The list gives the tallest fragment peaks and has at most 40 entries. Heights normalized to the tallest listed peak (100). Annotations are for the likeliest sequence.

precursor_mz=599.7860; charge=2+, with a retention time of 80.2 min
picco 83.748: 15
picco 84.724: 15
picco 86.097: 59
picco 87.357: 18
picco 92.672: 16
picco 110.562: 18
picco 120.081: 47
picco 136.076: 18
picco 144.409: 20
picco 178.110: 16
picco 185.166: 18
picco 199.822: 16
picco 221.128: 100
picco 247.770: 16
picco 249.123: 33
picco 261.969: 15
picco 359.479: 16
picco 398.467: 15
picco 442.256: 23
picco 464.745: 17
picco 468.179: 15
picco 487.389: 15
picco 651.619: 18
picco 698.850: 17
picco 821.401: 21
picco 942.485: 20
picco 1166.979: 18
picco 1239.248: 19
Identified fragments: 86.10 = Imm-L/I; 120.08 = Imm-F; 221.13 = a_2; 249.12 = b_2; 821.40 = y_7
Call: TFEEIVMDSK
Posterior probability: 60%
Other contenders: something unlisted (prob. 40%)

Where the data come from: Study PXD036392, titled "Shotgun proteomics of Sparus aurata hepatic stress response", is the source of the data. Sampled organism(s): Sparus aurata. Proteins were digested with trypsin. Mass spectrometer used: Q Exactive.